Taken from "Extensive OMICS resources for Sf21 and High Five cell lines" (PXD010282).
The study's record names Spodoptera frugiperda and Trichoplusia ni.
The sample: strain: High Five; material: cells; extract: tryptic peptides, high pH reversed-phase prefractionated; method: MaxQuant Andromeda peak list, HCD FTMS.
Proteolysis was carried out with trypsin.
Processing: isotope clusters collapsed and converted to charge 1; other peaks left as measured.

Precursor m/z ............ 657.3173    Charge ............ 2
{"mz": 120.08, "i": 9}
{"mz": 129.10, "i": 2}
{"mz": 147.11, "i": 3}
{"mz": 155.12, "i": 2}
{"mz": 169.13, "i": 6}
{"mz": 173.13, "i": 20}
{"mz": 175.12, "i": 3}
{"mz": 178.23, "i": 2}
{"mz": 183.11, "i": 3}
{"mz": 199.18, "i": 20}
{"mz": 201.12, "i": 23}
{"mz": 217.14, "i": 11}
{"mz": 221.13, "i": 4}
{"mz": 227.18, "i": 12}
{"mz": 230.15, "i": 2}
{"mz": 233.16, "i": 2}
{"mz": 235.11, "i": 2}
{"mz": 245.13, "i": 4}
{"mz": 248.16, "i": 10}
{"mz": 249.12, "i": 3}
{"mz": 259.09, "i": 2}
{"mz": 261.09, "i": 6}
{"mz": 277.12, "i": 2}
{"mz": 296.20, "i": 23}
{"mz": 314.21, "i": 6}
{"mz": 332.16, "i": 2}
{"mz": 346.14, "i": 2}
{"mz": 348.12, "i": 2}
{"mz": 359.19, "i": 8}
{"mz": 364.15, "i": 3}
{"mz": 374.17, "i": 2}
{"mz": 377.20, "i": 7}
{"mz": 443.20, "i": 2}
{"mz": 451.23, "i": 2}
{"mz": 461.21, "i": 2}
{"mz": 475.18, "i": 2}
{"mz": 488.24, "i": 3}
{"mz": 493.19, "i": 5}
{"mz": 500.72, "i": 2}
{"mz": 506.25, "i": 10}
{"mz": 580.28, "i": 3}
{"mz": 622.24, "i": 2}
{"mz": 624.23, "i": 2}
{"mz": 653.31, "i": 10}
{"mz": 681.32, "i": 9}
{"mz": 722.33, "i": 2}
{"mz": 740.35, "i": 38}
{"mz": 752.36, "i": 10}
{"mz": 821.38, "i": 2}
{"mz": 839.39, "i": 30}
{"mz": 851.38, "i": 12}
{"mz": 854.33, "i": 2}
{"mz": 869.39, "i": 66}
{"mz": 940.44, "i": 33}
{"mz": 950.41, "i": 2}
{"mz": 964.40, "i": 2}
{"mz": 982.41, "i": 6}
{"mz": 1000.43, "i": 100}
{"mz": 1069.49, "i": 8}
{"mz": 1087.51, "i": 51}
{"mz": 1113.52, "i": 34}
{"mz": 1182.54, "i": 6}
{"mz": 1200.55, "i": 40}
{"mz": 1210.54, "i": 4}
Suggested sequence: LSIMESFEETK (confidence 99%)
Modified residues: none | Chemical formula: C57H92N12O21S | Calculated monoisotopic mass: 1312.6221 Da | Explained intensity: 69% | From protein: SH3 domain-containing kinase-binding protein 1-like isoform X1 (LOC113500745, A0A7E5WB70) | Measured neutral mass: 1312.620 Da | Residues the ladder does not order: none
Peaks accounted for:
  120.08 immonium F
  129.10 y1-18
  147.11 y1
  173.13 a2
  183.11 b2-18
  201.12 b2
  217.14 int. IM-28
  230.15 y2-18
  235.11 int. SF
  245.13 int. IM
  248.16 y2
  249.12 int. FE-28
  259.09 int. EE
  261.09 int. ME
  277.12 int. FE
  296.20 b3-18
  314.21 b3
  332.16 int. SIM
  346.14 int. ESF-18
  348.12 int. MES
  359.19 y3-18
  364.15 int. ESF
  374.17 int. IME
  377.20 y3
  461.21 int. SIME
  488.24 y4-18
  493.19 int. ESFE
  500.72 y8^2
  506.25 y4
  653.31 y5
  722.33 y6-18
  740.35 y6
  851.38 y7-18
  869.39 y7
  982.41 y8-18
  1000.43 y8
  1113.52 y9
  1182.54 y10-18
  1200.55 y10